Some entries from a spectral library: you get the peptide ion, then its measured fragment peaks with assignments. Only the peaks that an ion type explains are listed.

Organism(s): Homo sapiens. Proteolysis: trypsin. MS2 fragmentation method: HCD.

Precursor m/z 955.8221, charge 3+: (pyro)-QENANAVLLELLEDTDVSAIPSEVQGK
[102.056,2] Imm-E;
[129.103,5] y1-H2O;
[147.113,4] y1;
[185.093,1] internal-PS;
[204.135,6] y2;
[227.177,3] internal-LL;
[241.084,2] b2;
[243.135,6] internal-LE;
[285.157,1] internal-NAV;
[314.136,5] internal-PSE;
[314.182,3] y3-H2O;
[315.168,5] y3-NH3;
[332.193,8] y3;
[355.125,22] b3;
[356.221,7] internal-LLE;
[372.701,4] y7++;
[398.167,3] a4;
[413.206,3] internal-PSEV;
[426.162,17] b4;
[431.263,7] y4;
[469.304,1] internal-LLEL;
[523.183,2] b5-NH3;
[540.204,12] b5;
[560.306,3] y5;
[594.213,2] b6-NH3;
[611.242,78] b6;
[647.341,4] y6;
[693.282,5] b7-NH3;
[710.311,25] b7;
[726.382,3] y7-H2O;
[727.371,1] y7-NH3;
[744.389,100] y7;
[823.397,15] b8;
[857.470,19] y8;
[928.512,14] y9;
[936.478,7] b9;
[1015.543,24] y10;
[1065.523,5] b10;
[1114.616,6] y11;
[1178.606,3] b11;
[1229.641,4] y12;
[1445.702,3] y14;
[1574.749,2] y15
Probability: 99%

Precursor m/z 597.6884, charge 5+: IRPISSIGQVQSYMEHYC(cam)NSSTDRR
[101.071,16] Imm-Q;
[110.072,9] Imm-H;
[136.076,15] Imm-Y;
[166.114,43] y2++;
[175.119,19] y1;
[186.087,58] internal-GQ;
[200.139,9] internal-QV-CO;
[223.108,15] internal-SY-CO;
[228.134,16] internal-QV;
[251.102,7] internal-SY;
[253.166,14] b2-NH3;
[270.192,13] b2;
[285.156,10] internal-GQV;
[318.695,13] b6-H2O++;
[331.220,25] y2;
[412.752,8] b8++;
[432.523,10] y10+++;
[480.330,11] b4;
[498.219,9] y8++;
[519.216,10] y12+++;
[549.345,10] b5-H2O;
[567.363,11] b5;
[573.572,13] y13+++;
[579.752,22] y9++;
[602.582,29] y14+++;
[626.398,21] a6;
[636.382,51] b6-H2O;
[648.281,33] y10++;
[654.393,100] b6;
[712.801,30] y11++;
[739.482,23] a7;
[767.477,34] b7;
[778.323,45] y12++;
[824.497,21] b8;
[859.855,32] y13++;
[894.364,7] y14-H2O++;
[894.859,13] y14-NH3++;
[903.370,86] y14++;
[924.567,7] a9;
[952.557,31] b9;
[958.397,8] y15-H2O++;
[958.887,26] y15-NH3++;
[967.398,30] y15++;
[1016.936,17] y16++
Probability: 99%